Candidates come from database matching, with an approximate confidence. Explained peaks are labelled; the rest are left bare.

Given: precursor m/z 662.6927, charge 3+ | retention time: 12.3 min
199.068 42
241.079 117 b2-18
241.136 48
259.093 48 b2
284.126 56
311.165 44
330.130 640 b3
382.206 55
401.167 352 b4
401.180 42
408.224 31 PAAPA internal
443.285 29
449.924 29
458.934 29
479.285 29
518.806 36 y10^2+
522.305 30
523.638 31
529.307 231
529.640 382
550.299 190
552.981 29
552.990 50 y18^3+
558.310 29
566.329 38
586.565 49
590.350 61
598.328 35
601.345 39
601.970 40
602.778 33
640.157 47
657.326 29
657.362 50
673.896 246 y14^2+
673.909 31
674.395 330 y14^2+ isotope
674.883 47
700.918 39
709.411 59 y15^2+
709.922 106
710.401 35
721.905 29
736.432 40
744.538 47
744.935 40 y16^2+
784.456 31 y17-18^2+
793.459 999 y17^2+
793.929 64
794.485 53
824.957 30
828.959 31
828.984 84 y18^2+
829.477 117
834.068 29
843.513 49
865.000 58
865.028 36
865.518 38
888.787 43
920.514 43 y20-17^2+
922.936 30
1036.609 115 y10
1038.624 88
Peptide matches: {"(+42.01)-SEAAPAAPAAAPPAEKAPAKK": 0.90}
PTMs: acetylation on the N-terminus | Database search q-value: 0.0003 | From protein: Histone H1.2 (H1-2, P15864) | Position in protein: 2-22 | Taxon: Mus musculus | Neutral mass: 1985.056 Da | Residues the ladder does not order: S1-E2, P8-A11, P12-K21

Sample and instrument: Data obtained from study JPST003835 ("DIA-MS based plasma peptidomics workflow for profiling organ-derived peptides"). The sample was taken from Mus musculus. Sample details: material: muscle; extract: endogenous peptide extract. Undigested sample; no protease applied. Spectra were acquired on timsTOF HT.